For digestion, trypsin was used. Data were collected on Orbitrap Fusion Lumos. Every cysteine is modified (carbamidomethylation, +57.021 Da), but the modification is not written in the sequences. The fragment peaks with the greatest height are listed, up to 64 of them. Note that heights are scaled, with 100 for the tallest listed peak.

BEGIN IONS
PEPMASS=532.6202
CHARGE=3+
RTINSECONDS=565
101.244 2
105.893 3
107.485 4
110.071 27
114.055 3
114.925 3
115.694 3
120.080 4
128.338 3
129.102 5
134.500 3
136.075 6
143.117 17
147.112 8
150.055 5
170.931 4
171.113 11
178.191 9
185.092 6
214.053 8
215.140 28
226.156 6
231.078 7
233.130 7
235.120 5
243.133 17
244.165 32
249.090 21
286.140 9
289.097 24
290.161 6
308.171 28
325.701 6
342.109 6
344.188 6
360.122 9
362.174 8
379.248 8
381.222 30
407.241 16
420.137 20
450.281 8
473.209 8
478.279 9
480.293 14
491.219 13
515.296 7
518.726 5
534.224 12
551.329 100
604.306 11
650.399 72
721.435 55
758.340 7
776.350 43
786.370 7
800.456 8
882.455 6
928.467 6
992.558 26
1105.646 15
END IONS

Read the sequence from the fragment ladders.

With a charge of 3+, the precursor at m/z 532.6202 amounts to 1594.839 Da as a neutral molecule.

The y series goes from the C-terminus, and its starting value is water plus a proton (19.018):
y1 147.112: +128.094 = K
y2 244.165: +97.053 = P
y3 381.222: +137.057 = H
y4 480.293: +99.071 = V
y5 551.329: +71.036 = A
y6 650.399: +99.070 = V
y7 721.435: +71.036 = A
y 992.558: +271.123 = a gap that could be D + R
y 1105.646: +113.088 = L/I
Taking the last y ion from MH+ leaves 490.20 = an unassigned stretch

The b series is read from the N-terminus and starts from a proton (1.007):
b2 243.133: +242.126 = a gap that could be E + L/I, or K + N
b3 344.188: +101.055 = T
b4 491.219: +147.031 = M(+15.99)
b5 604.306: +113.087 = L/I
b7 776.350: +172.044 = a gap that could be D + G

The complement of y 721.435 lies 99.07 from b 776.350: V

The steps fix [242.126]TM[Oxidation]L[172.044]VAVAVHPK, where a mass stands for residues that they leave open. Mass does not tell L from I, so L stands for either.

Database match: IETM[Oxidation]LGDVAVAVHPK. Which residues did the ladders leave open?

- IE: calculated 242.127, observed 242.126
- GD: calculated 172.048, observed 172.044
Calculated mass 1594.839 Da; observed 1594.839 Da.

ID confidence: 99%
Identified fragments: immonium H = 110.07; y1-H2O = 129.10; int. LG-CO = 143.12; y1 = 147.11; int. LG = 171.11; a2 = 215.14; y2-H2O = 226.16; int. TM[Oxidation]-H2O = 231.08; int. HP = 235.12; b2 = 243.13; y2 = 244.17; int. TM[Oxidation] = 249.09; int. LGD = 286.14; int. AVH = 308.17; y6²⁺ = 325.70; b3 = 344.19; int. TM[Oxidation]L = 362.17; y3 = 381.22; int. VAVH = 407.24; b4-H2O = 473.21; y4 = 480.29; b4 = 491.22; y5 = 551.33; b5 = 604.31; y6 = 650.40; y7 = 721.44; b7-H2O = 758.34; b7 = 776.35; b9-CH4SO = 882.46; y10 = 992.56; y11 = 1105.65